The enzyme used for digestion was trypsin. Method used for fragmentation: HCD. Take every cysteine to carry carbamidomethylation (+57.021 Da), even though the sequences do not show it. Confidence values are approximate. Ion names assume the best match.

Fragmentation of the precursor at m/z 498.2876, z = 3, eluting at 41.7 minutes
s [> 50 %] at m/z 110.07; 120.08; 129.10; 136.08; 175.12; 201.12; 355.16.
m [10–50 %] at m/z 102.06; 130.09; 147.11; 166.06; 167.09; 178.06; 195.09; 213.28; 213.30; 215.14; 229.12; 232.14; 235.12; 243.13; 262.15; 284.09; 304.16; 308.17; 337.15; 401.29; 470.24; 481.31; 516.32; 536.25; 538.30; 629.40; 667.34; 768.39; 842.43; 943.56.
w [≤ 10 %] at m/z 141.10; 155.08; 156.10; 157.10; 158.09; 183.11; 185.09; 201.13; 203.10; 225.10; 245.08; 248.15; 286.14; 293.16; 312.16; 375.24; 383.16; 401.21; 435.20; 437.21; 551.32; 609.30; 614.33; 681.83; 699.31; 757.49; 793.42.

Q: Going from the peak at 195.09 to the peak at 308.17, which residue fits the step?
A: A gap of 113.08 fits leucine or isoleucine (L/I), residue mass 113.08.

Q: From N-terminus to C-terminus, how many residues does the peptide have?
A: The peptide is 13 residues long.

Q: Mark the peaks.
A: y1 at 175.12 | y3 at 401.29 | y4 at 516.32 | y5 at 629.40 | y6 at 757.49 | y8 at 943.56 | b2 at 195.09 | b3 at 308.17 | b4 at 437.21 | b6++ at 304.16 | y1-NH3 at 158.09 | a2 at 167.09 | imm(E) at 102.06 | imm(H) at 110.07

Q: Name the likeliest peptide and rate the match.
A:
#1 GHLEIGEKLDIIR [99%]

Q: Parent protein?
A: Serine--tRNA ligase, mitochondrial (SARS2, Q9NP81, Homo sapiens), residues 204 to 216.